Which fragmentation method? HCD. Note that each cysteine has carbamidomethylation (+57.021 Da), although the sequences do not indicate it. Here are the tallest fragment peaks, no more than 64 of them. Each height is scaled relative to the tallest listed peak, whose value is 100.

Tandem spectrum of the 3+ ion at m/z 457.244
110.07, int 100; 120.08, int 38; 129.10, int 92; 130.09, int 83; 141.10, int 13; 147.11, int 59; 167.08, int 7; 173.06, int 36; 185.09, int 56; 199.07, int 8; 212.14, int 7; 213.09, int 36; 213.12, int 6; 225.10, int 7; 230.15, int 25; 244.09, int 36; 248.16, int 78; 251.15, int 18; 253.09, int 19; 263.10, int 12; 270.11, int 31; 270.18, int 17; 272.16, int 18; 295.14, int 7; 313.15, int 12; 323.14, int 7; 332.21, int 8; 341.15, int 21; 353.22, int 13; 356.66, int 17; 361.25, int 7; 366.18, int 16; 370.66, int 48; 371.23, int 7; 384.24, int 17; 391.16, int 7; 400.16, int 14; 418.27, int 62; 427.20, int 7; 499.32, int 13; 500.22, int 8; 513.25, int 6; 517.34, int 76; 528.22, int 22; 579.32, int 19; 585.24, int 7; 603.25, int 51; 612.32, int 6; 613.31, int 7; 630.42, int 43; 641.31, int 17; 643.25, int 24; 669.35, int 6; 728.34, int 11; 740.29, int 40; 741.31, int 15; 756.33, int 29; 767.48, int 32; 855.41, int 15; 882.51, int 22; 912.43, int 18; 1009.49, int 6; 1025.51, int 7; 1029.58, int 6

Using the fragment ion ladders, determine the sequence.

Precursor: m/z 457.244; charge: 3+; neutral mass: 1368.710 Da.

y series, C-terminal residue first, counted from water plus a proton (19.018):
y1 147.11: +128.09 = K
y2 248.16: +101.05 = T
y3 361.25: +113.09 = L/I
y4 418.27: +57.02 = G
y5 517.34: +99.07 = V
y6 630.42: +113.08 = L/I
y7 767.48: +137.06 = H
y8 882.51: +115.03 = D
y9 1029.58: +147.07 = F
Remainder from the last y ion to MH+: 340.14 = a stretch of undetermined residues

Take a proton (1.007) as the start and read the b series from the N-terminus:
b2 213.09: +212.08 = a gap that fits D + P (order open)
b3 270.11: +57.02 = G
b4 341.15: +71.04 = A
b6 603.25: +262.10 = a gap that fits D + F, or M + M (order open)
b 1009.49: +406.24 = a stretch of undetermined residues
Subtract the last b ion from the whole peptide (MH+, less water): 342.22 = a stretch of undetermined residues

Together the steps give {212.08}GAFDHLVGLTK, with each open stretch written as its mass. Leu and Ile weigh the same, so both are written L.

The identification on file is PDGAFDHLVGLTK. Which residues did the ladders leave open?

212.08 Da is PD, whose residues add up to 212.080.
Peptide mass: 1368.704 Da (calculated).

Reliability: high, 99%
Ions assigned: 110.07 (Imm-H), 120.08 (Imm-F), 129.10 (y1-H2O), 130.09 (y1-NH3), 147.11 (y1), 173.06 (int(DG)), 185.09 (a2), 213.09 (b2), 225.10 (int(DH-CO)), 230.15 (y2-H2O), 244.09 (int(DGA)), 248.16 (y2), 251.15 (int(HL)), 253.09 (int(DH)), 263.10 (int(FD)), 270.11 (b3), 270.18 (int(LVG)), 272.16 (int(GLT)), 313.15 (a4), 323.14 (b4-H2O), 341.15 (b4), 361.25 (y3), 366.18 (int(DHL)), 370.66 (b7^2), 371.23 (int(VGLT)), 384.24 (y7^2), 391.16 (int(DGAF)), 400.16 (int(FDH)), 418.27 (y4), 427.20 (b8^2), 499.32 (y5-H2O), 513.25 (int(FDHL)), 517.34 (y5), 579.32 (y11^2), 585.24 (b6-H2O), 603.25 (b6), 630.42 (y6), 767.48 (y7), 882.51 (y8), 1009.49 (b10), 1029.58 (y9)